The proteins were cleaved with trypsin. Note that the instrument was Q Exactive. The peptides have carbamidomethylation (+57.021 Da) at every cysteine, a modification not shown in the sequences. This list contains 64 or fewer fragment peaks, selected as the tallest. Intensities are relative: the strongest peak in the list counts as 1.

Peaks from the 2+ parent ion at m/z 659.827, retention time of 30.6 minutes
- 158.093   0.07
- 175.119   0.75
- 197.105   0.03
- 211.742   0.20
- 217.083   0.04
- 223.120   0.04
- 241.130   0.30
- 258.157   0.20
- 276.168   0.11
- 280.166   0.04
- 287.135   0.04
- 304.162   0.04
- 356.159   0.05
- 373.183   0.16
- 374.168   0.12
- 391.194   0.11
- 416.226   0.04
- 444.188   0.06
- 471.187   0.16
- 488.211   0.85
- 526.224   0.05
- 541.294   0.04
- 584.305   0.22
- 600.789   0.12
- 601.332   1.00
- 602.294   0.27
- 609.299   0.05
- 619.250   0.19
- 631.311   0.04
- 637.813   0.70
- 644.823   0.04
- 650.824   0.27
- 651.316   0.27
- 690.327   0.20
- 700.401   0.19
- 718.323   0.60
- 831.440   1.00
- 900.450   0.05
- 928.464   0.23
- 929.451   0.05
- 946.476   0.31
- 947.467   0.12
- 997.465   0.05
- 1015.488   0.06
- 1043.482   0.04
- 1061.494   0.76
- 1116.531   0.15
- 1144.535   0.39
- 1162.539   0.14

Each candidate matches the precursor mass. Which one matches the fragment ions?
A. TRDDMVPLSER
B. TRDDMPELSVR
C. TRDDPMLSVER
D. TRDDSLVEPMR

Best fit: A
Matched fragment ions of the b and y series: 18 for A, 12 for B, 12 for C and 11 for D.

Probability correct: 99%
Matched peaks: y1-NH3 158.093 | y1 175.119 | internal SE 217.083 | b2-NH3 241.130 | b2 258.157 | y2-NH3 287.135 | y2 304.162 | b3-NH3 356.159 | b3 373.183 | y3-NH3 374.168 | y3 391.194 | y7^2+ 416.226 | b4-NH3 471.187 | b4 488.211 | y5-NH3 584.305 | y10-NH3^2+ 600.789 | y5 601.332 | y10^2+ 609.299 | b5 619.250 | precursor-H2O^2+ 650.824 | precursor-NH3^2+ 651.316 | a6 690.327 | y6 700.401 | b6 718.323 | y7 831.440 | b8 928.464 | y8-NH3 929.451 | y8 946.476 | b9 1015.488 | y9-H2O 1043.482 | y9 1061.494 | a10 1116.531 | b10 1144.535